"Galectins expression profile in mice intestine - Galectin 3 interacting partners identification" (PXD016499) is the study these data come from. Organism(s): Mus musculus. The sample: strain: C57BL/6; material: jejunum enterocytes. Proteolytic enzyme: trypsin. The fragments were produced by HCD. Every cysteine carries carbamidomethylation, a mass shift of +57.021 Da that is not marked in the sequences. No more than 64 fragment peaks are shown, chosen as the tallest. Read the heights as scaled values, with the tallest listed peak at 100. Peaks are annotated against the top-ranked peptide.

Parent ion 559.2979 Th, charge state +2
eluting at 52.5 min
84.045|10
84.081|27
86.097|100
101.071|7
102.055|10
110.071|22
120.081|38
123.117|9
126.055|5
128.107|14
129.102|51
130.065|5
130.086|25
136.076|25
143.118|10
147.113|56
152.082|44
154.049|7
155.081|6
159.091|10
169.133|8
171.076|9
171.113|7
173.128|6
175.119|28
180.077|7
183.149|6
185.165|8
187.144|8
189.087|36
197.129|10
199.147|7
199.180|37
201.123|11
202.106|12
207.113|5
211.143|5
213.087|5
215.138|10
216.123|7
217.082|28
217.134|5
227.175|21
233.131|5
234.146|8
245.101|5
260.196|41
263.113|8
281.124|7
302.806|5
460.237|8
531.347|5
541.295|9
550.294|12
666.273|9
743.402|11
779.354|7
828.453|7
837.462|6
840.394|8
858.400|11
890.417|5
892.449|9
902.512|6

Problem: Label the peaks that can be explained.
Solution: 147.113 y1 +K, 260.196 y2 +I, 180.077 b1 +[+42.0106]-H, 281.124 b2 +T, 858.400 b7, 129.102 y1-H2O, 130.086 y1-NH3, 263.113 b2-H2O, 840.394 b7-H2O, 152.082 a1, 550.294 p-H2O++, 84.081 immonium K-NH3, 86.097 immonium L/I, 110.071 immonium H, 136.076 immonium Y

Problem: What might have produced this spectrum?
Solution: [+42.0106]-HTLSYVDIK - 0.85 / none of these - 0.15

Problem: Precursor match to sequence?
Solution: Theoretical m/z = 559.2980, thus error = -0.2 ppm.

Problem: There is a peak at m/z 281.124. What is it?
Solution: m/z 281.124 = b2; the first 2 residues (HT), charge 1+.

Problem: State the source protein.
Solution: Succinate dehydrogenase [ubiquinone] flavoprotein subunit, mitochondrial (Sdha, Q8K2B3), residues 625 to 633.

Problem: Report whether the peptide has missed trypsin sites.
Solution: Zero missed sites.